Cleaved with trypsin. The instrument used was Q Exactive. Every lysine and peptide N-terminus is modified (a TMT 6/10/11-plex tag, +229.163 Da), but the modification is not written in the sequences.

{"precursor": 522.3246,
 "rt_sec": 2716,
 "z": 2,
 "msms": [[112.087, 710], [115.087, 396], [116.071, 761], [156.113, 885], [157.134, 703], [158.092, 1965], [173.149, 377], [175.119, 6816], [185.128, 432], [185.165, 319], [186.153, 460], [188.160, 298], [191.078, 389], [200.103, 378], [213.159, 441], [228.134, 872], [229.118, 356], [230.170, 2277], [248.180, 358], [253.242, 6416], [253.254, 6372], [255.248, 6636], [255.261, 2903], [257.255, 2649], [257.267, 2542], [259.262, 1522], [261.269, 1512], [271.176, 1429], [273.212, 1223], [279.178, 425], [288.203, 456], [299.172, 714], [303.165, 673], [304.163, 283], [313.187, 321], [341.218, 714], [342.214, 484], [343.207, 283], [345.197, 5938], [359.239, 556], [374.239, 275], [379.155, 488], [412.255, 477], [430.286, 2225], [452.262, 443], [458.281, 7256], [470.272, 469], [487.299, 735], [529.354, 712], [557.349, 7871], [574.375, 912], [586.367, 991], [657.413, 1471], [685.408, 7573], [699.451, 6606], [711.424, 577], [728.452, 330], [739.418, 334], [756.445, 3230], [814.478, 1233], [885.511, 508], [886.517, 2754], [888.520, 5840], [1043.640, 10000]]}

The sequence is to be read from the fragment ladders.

Precursor: m/z 522.3246; charge: 2+; neutral mass: 1042.635 Da.

Series: y; read from: C-terminus; start: water plus a proton (19.018):
y1 175.119: +156.101 = R
y2 288.203: +113.084 = L/I
y3 359.239: +71.036 = A
y4 487.299: +128.060 = Q
y5 586.367: +99.068 = V
y6 699.451: +113.084 = L/I
From the last y ion up to MH+: 344.19 = D with the terminal +229.16

For the b series, read from the N-terminus and start from a proton (1.007):
b1 345.197: +344.190 = D with the terminal +229.16
b2 458.281: +113.084 = L/I
b3 557.349: +99.068 = V
b4 685.408: +128.059 = Q
b5 756.445: +71.037 = A
Delta mass, final b ion to full peptide (MH+ minus water): 269.19 = maybe L/I + R; order not shown

So the match is DIVQALR, and its mass works out to 1042.634 Da. Caveat: nothing in these steps tells L from I.

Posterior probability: 99%
Assignments: 112.087 (immonium R-NH3), 157.134 (internal-AL-CO), 158.092 (y1-NH3+), 175.119 (y1+), 185.128 (internal-AL), 185.165 (internal-IV-CO), 200.103 (internal-QA), 213.159 (internal-IV), 228.134 (internal-VQ), 230.170 (whole tag), 271.176 (y2-NH3+), 288.203 (y2+), 299.172 (internal-VQA), 313.187 (internal-QAL), 341.218 (internal-IVQ), 342.214 (y3-NH3+), 345.197 (b1+), 359.239 (y3+), 412.255 (internal-IVQA), 430.286 (a2+), 458.281 (b2+), 470.272 (y4-NH3+), 487.299 (y4+), 529.354 (a3+), 557.349 (b3+), 586.367 (y5+), 657.413 (a4+), 685.408 (b4+), 699.451 (y6+), 728.452 (a5+), 739.418 (b5-NH3+), 756.445 (b5+), 1043.640 (prec+)